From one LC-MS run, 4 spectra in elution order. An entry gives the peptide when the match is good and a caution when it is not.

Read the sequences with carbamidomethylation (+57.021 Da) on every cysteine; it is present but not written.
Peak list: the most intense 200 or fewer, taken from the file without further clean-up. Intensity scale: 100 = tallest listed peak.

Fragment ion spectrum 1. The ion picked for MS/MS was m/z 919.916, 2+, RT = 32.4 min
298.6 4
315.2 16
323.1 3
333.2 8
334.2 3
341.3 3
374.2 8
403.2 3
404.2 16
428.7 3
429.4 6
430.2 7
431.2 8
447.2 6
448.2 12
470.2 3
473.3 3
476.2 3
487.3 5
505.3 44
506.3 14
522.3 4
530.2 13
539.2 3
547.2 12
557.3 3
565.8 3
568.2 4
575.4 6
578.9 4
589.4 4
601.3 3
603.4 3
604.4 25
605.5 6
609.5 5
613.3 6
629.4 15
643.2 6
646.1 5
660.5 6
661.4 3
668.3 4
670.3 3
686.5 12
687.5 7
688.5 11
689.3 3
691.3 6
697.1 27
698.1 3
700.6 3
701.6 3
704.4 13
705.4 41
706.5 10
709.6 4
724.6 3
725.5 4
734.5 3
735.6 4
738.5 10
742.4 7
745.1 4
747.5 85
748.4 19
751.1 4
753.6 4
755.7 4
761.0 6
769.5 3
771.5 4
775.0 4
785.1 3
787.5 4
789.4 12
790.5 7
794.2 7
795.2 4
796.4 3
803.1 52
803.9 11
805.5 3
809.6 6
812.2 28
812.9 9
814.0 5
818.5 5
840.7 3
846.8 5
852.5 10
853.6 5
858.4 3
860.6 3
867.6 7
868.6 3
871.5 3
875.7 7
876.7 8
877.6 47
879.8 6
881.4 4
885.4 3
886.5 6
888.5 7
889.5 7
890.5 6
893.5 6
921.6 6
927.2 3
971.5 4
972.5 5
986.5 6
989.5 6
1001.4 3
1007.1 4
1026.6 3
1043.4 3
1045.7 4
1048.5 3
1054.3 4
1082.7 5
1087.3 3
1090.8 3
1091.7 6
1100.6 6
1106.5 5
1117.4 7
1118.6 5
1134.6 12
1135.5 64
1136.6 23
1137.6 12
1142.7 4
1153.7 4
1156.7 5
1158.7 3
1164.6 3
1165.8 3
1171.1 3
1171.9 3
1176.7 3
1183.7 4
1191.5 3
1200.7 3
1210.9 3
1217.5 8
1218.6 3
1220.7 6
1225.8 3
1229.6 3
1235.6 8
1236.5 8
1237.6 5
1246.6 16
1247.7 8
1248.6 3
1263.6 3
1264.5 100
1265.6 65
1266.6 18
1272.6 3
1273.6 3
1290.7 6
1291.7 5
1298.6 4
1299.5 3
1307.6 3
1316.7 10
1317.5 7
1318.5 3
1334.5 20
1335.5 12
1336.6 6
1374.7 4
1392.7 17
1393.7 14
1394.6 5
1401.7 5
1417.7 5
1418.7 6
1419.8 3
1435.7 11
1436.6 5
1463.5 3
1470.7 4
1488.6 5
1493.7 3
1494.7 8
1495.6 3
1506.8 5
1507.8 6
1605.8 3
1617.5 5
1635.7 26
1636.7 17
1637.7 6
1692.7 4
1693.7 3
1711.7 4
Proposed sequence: SEETKEN[Ammonia-loss]EGFTVTAEGK
Assignment confidence: 70%
Runners-up: something unlisted [30%]
Peaks accounted for: y3-H2O+ 315.2 | y3+ 333.2 | y4+ 404.2 | b4+ 447.2 | y5-H2O+ 487.3 | y5+ 505.3 | y5+ iso1 506.3 | a5+ 547.2 | b5-H2O+ 557.3 | b5+ 575.4 | y6+ 604.4 | y6+ iso1 605.5 | y13++ 697.1 | b6+ 704.4 | y7+ 705.4 | y7+ iso1 706.5 | y14-H2O++ 738.5 | y14++ 747.5 | y15-H2O++ 803.1 | y15++ 812.2 | y8+ 852.5 | y8+ iso1 853.6 | y16++ 876.7 | b10+ 1134.6 | y11+ 1135.5 | y11+ iso1 1136.6 | b11-H2O+ 1217.5 | b11+ 1235.6 | y12-H2O+ 1246.6 | y12-H2O+ iso1 1247.7 | y12+ 1264.5 | y12+ iso1 1265.6 | b12-H2O+ 1316.7 | b12+ 1334.5 | b12+ iso1 1335.5 | y13+ 1392.7 | y13+ iso1 1393.7 | b13-H2O+ 1417.7 | b13+ 1435.7 | b13+ iso1 1436.6 | y14+ 1493.7 | b15+ 1635.7 | b15+ iso1 1636.7 | b16+ 1692.7 | b16+ iso1 1693.7

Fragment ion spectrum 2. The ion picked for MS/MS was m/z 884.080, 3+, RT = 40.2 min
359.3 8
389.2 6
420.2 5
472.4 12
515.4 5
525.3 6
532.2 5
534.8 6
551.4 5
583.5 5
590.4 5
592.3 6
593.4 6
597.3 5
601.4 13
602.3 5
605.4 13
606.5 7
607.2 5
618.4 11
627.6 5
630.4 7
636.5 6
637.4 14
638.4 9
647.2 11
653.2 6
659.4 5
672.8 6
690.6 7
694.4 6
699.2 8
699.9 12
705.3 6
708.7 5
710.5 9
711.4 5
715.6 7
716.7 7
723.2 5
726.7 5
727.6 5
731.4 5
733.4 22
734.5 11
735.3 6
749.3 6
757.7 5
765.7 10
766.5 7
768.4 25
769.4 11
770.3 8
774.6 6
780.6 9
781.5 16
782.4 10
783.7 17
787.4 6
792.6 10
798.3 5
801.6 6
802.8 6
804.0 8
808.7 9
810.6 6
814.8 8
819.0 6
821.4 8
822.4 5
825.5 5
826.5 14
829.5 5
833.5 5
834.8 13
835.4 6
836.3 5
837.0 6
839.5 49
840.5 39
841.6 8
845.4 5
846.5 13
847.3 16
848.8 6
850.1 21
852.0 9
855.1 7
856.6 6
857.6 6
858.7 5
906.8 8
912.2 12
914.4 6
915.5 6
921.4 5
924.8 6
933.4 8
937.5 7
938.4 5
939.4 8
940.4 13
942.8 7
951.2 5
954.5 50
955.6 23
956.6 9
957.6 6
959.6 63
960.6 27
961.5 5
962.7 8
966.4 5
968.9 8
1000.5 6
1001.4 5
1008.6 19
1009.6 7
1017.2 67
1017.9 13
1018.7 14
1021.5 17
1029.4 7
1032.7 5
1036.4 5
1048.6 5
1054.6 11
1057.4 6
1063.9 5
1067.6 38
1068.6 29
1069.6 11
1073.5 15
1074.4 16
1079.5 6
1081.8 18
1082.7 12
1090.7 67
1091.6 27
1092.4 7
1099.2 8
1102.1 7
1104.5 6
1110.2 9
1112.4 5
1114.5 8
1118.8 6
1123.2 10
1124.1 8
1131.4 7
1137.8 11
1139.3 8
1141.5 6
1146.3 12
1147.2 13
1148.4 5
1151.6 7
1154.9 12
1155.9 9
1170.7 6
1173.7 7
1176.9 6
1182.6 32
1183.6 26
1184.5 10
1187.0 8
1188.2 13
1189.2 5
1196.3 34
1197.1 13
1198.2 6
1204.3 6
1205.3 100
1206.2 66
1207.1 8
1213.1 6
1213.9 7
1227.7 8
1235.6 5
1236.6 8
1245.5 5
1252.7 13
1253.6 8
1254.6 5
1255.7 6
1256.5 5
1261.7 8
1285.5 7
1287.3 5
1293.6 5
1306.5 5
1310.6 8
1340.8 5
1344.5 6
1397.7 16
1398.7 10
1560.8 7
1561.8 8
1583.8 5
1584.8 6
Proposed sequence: LKTQFN[Deamidated]NNEYSQDLDAYNTKDK
Assignment confidence: 75%
Runners-up: LKTQFNN[Deamidated]NEYSQDLDAYNTKDK [10%]; LKTQFNNN[Deamidated]EYSQDLDAYNTKDK [5%]
The site of the modification is ambiguous.
From protein: Apolipoprotein B-100 (APOB, P04114)
Location: 1983-2004
Peaks accounted for (top candidate): b5-NH3+ 601.4 | b5-NH3+ iso1 602.3 | y5+ 605.4 | y5+ iso1 606.5 | b5+ 618.4 | b6+ 733.4 | b6+ iso1 734.5 | y6+ 768.4 | y6+ iso1 769.4 | b13++ 792.6 | y20+++ 804.0 | y7+ 839.5 | b15++ 906.8 | y8+ 954.5 | y8+ iso1 955.6 | y16++ 959.6 | y17++ 1017.2 | y9+ 1067.6 | y9+ iso1 1068.6 | b9-NH3+ 1073.5 | b9+ or y18++ 1090.7 | y19++ 1154.9 | y10+ 1182.6 | y10+ iso1 1183.6 | y20-H2O++ 1196.3 | y20++ 1205.3 | b21++ 1252.7 | b11+ 1340.8 | y12+ 1397.7 | y12+ iso1 1398.7 | y13+ 1560.8 | y13+ iso1 1561.8 | b13+ 1583.8 | b13+ iso1 1584.8

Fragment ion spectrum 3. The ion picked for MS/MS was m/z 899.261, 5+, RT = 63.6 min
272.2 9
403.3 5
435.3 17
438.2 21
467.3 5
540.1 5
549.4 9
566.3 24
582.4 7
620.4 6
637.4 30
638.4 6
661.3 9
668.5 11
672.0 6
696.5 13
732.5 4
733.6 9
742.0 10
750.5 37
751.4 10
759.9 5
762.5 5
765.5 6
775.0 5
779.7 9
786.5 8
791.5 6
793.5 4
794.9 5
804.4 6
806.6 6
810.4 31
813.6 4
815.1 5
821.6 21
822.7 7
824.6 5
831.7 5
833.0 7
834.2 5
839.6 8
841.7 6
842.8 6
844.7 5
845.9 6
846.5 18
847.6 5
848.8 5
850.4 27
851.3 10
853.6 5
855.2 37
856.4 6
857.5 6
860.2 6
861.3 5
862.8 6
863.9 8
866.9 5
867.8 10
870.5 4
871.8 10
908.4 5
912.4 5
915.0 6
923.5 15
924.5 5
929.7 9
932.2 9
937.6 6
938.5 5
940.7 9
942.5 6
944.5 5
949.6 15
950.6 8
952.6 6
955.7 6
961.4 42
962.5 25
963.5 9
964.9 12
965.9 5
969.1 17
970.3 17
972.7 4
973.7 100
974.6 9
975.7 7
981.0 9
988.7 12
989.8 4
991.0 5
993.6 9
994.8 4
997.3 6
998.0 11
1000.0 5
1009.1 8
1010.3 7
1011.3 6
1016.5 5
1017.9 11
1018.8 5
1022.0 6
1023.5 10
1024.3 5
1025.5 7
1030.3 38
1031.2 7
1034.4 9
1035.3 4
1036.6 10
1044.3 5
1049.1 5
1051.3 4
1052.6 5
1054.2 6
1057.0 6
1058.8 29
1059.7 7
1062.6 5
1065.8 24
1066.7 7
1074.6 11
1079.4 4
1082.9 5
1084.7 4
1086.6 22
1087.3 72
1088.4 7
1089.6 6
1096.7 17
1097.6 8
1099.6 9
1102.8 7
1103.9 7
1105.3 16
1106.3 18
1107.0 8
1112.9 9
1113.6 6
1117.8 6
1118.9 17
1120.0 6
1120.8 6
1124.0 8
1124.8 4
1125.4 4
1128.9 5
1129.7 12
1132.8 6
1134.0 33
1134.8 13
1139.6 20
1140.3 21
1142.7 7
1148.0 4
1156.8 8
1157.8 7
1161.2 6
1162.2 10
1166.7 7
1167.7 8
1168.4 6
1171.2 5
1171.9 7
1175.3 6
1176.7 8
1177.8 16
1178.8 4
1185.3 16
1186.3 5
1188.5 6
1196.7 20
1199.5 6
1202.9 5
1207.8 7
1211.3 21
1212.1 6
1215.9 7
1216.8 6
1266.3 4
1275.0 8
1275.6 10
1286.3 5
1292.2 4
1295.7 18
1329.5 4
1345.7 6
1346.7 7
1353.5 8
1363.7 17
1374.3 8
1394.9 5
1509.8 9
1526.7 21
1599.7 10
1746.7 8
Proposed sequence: SFSIIGDFQN[Deamidated]GKRVSLSVYLGEFFDIHLFVNGTVTQGDQR
Assignment confidence: 40%
Runners-up: SFSIIGDFQNGKRVSLSVYLGEFFDIHLFVNGTVTQGDQR isolated at M+1 [10%]; something unlisted [50%]
Deamidation and a 13C precursor both add about 1 Da.
Peaks accounted for (top candidate): b4+ 435.3 | y12++ 661.3 | y14++ or y7-NH3+ 786.5 | y9+ 961.4 | y9+ iso1 962.5 | a11+ 1139.6 | b12+ 1295.7 | y28++ 1599.7

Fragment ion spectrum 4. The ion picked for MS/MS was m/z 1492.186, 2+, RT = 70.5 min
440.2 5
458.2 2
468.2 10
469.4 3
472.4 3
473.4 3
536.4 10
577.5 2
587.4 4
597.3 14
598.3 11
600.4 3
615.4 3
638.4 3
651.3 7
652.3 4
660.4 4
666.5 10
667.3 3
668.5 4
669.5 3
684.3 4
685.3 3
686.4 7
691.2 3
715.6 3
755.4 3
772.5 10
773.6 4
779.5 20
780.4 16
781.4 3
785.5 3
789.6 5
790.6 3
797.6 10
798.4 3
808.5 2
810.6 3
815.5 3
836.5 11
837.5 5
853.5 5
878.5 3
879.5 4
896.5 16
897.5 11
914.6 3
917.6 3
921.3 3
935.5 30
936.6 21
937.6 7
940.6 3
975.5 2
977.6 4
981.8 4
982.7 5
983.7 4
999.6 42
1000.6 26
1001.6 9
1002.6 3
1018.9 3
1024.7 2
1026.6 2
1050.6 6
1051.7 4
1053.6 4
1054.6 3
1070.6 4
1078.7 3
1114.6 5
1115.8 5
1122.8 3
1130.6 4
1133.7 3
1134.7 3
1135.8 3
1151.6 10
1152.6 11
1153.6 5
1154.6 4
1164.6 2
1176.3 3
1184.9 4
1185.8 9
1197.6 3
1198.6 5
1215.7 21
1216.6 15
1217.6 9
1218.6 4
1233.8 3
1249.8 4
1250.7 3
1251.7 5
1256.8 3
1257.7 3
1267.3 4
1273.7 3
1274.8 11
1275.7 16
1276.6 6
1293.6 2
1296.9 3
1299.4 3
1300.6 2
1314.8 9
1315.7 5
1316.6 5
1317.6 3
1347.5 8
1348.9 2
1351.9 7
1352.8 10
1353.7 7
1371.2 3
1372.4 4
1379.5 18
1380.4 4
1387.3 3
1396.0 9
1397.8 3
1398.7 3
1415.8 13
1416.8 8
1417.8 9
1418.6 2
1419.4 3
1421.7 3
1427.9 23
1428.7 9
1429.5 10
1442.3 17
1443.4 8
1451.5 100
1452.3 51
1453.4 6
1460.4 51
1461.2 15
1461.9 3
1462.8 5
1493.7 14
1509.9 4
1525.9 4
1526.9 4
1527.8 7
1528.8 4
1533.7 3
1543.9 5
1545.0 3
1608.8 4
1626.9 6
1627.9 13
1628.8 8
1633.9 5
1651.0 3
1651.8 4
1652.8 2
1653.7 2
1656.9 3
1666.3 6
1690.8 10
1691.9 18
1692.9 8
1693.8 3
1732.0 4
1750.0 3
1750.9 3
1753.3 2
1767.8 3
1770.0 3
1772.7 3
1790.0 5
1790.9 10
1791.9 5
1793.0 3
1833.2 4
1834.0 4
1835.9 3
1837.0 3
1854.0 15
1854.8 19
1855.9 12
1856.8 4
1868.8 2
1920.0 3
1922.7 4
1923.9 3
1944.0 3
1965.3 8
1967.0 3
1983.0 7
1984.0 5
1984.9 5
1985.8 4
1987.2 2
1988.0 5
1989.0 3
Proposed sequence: EPCVESLVSQ[Deamidated]YFQTVTDYGKDLM[Oxidation]EK
Assignment confidence: 75%
Runners-up: EPCVESLVSQYFQ[Deamidated]TVTDYGKDLM[Oxidation]EK [20%]
The site of the modification is ambiguous.
From protein: Apolipoprotein A-II (APOA2, P02652)
Location: 27-51
Peaks accounted for (top candidate): b4-H2O+ 468.2 | y4+ 536.4 | a5+ 587.4 | b5-H2O+ 597.3 | b5+ 615.4 | y5+ 651.3 | y5+ iso1 652.3 | b6-H2O+ 684.3 | y13++ 772.5 | y6+ 779.5 | b7-H2O+ 797.6 | b7-H2O+ iso1 798.4 | b7+ 815.5 | y7+ 836.5 | y7+ iso1 837.5 | b8-H2O+ 896.5 | b8-H2O+ iso1 897.5 | b8+ 914.6 | y8+ 999.6 | y8+ iso1 1000.6 | b9+ 1001.6 | b9+ iso1 1002.6 | y9+ 1114.6 | b10+ 1130.6 | y10-H2O+ 1197.6 | y10+ 1215.7 | y10+ iso1 1216.6 | b11-H2O+ 1275.7 | b11+ 1293.6 | y11+ 1314.8 | y11+ iso1 1315.7 | y23++ 1379.5 | y12+ 1415.8 | y12+ iso1 1416.8 | y24++ 1427.9 | y13+ 1543.9 | y13+ iso1 1545.0 | b14-H2O+ 1651.8 | y14+ 1690.8 | y15-H2O+ 1835.9 | y15+ 1854.0 | y15+ iso1 1854.8 | b17-H2O+ 1967.0 | y16+ 1983.0 | y16+ iso1 1984.0

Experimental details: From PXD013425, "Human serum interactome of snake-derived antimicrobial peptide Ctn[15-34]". Species sampled: Homo sapiens. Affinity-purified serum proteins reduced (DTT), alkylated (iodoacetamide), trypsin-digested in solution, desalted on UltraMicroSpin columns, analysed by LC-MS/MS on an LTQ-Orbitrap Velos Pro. The protein sample was treated with trypsin for digestion. These are CID spectra acquired on LTQ Orbitrap Velos. Expect fragment mass errors of up to 0.5 m/z.